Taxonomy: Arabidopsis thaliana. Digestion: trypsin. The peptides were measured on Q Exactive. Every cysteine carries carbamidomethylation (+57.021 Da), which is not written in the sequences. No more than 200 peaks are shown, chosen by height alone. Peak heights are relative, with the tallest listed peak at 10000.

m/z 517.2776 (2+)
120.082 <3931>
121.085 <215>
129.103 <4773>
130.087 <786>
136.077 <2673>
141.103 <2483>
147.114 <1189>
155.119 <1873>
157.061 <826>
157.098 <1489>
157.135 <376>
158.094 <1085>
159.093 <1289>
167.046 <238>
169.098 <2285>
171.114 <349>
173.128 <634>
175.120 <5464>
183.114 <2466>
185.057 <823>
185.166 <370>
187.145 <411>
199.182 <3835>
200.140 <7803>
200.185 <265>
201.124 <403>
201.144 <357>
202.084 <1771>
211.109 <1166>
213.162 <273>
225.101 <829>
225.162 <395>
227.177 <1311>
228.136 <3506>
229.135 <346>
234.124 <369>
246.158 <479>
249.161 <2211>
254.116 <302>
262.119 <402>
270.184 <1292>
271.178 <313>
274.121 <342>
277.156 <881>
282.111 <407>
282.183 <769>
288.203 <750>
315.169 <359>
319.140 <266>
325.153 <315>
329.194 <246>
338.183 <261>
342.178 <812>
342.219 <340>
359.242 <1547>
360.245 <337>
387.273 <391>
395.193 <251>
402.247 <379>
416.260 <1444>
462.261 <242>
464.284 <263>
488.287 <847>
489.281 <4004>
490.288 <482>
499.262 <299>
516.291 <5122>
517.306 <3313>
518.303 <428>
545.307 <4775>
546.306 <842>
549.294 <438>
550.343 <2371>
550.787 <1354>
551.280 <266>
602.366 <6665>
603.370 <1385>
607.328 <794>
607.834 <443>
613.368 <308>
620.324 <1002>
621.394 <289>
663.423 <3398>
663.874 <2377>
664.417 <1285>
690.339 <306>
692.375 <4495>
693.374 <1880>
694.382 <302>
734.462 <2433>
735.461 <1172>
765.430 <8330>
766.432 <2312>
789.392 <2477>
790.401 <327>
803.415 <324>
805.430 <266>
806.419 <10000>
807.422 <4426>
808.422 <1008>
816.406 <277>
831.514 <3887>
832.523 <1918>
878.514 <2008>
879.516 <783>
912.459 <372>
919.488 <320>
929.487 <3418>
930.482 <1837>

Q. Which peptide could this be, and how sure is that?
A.
- NLNFGELAR (99%)

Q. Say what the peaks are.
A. 120.082 immonium F, 121.085 immonium F iso1, 158.094 y1-17, 175.120 y1, 200.140 a2, 201.144 a2 iso1, 211.109 b2-17, 228.136 b2, 229.135 y2-17, 246.158 y2, 319.140 NFG internal, 325.153 b3-17, 338.183 y6-17^2, 342.178 b3, 342.219 y3-17, 359.242 y3, 360.245 y3 iso1, 488.287 y4, 545.307 y5, 546.306 y5 iso1, 692.375 y6, 693.374 y6 iso1, 694.382 y6 iso2, 789.392 y7-17, 790.401 y7-17 iso1, 806.419 y7, 807.422 y7 iso1, 808.422 y7 iso2

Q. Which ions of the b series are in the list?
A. b2 and b3.